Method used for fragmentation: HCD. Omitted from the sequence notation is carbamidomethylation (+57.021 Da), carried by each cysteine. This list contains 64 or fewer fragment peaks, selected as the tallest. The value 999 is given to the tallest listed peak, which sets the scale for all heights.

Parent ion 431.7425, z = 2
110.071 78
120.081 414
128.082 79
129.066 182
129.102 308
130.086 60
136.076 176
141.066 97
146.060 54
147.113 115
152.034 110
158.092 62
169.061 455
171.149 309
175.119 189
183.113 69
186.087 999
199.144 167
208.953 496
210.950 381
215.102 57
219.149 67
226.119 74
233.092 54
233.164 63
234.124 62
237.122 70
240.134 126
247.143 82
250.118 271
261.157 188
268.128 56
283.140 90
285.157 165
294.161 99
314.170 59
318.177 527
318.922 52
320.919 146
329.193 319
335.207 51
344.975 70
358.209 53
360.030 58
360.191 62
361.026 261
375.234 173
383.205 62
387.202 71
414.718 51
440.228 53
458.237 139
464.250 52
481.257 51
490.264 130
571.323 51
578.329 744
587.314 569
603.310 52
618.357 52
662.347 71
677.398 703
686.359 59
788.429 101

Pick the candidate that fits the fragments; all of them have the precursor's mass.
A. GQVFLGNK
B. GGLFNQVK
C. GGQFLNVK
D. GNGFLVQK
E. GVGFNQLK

A

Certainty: almost certain, 98%
Annotated peaks:
ion	m/z
immonium F	120.081
y1-H2O	129.102
y1-NH3	130.086
y1	147.113
a2	158.092
b2-NH3	169.061
b2	186.087
int. VF-CO	219.149
int. VF	247.143
y2	261.157
b3-NH3	268.128
b3	285.157
y3	318.177
y5	578.329
y6	677.398
y7-NH3	788.429